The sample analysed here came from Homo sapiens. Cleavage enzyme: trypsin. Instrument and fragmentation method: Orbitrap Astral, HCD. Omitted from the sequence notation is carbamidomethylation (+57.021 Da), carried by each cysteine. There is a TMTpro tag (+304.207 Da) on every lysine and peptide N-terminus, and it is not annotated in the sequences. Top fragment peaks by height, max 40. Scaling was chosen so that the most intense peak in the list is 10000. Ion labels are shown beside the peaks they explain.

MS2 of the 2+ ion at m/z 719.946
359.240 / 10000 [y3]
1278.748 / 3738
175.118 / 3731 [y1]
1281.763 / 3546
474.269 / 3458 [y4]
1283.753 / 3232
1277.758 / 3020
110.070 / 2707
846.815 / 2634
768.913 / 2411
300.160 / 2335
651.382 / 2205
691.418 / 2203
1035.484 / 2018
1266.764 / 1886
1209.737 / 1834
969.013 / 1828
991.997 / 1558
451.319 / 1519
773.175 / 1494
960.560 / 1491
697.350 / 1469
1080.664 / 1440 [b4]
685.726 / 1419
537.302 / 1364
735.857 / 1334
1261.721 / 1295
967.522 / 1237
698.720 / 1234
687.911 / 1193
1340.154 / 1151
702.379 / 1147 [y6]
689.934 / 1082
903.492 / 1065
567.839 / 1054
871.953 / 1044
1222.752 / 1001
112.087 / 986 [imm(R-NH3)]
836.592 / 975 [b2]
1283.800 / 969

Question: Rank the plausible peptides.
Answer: KVEDLAR 0.95